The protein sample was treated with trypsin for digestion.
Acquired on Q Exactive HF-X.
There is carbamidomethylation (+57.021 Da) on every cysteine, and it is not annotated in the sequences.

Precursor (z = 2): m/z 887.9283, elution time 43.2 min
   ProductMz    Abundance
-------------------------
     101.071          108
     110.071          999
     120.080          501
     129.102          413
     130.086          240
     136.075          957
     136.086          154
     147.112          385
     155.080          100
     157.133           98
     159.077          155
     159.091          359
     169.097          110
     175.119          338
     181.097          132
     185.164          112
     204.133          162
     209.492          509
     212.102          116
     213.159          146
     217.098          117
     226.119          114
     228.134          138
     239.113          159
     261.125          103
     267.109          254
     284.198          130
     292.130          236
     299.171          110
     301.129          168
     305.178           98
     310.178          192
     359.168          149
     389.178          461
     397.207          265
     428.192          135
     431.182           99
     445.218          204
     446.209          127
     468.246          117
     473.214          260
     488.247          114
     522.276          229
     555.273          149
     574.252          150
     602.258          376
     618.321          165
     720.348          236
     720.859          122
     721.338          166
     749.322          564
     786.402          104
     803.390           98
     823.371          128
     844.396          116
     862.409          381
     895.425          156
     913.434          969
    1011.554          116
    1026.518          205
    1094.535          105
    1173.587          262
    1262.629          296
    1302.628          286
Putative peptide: ATYHEFLPNFSASYK
Estimated confidence: confident
Mods: none | Explained intensity: 61% | Backbone bonds with an ion: 10 of 14 | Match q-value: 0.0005 | Order taken from the database: A1-Y3, P8-F10
Explained peaks:
immonium H: 110.071
immonium F: 120.080
y1-H2O+: 129.102
y1-NH3+: 130.086
immonium Y: 136.075
y1+: 147.112
b2-H2O+: 155.080
internal SA: 159.077
internal PN: 212.102
internal HE-CO: 239.113
internal HE: 267.109
internal YH: 301.129
y2+: 310.178
internal PNF: 359.168
y3+: 397.207
a4+: 445.218
y4+: 468.246
b4+: 473.214
y5+: 555.273
b5+: 602.258
y12++: 720.348
b6+: 749.322
b7-H2O+: 844.396
b7+: 862.409
y8-H2O+: 895.425
y8+: 913.434
y9+: 1026.518
y10+: 1173.587
y11+: 1302.628